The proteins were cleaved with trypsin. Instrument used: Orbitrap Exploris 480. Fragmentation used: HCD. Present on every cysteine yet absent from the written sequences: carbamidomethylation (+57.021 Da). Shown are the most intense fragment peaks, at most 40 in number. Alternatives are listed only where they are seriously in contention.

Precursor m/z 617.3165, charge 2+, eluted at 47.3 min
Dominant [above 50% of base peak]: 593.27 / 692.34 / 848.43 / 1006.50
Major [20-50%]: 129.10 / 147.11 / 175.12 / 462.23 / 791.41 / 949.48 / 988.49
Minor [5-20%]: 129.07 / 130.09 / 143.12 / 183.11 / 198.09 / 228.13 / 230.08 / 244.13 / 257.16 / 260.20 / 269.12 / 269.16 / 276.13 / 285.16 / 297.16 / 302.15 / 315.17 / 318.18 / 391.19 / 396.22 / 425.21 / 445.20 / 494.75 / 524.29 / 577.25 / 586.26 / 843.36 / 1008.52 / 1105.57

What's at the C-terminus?
Arginine (R)

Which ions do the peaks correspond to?
y(1) +R = 175.12; y(3) +TD = 391.19; y(4) +A = 462.23; y(5) +M = 593.27; y(6) +V = 692.34; y(7) +V = 791.41; y(8) +G = 848.43; y(9) +T = 949.48; y(10) +G = 1006.50; y(11) +V = 1105.57; b(2) +GA = 129.07; b(3) +V = 228.13; b(4) +G = 285.16; y(4)-NH3 = 445.20; y(10)-H2O = 988.49; y(10)-H2O++ = 494.75; b(6)-H2O = 425.21; b(7)-H2O = 524.29; a(4) = 257.16; VMA internal = 302.15; VGTG internal = 315.17

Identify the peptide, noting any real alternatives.
#1 GAVGTGVVMATDR (99%)

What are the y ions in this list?
y1, y3, y4, y5, y6, y7, y8, y9, y10 and y11.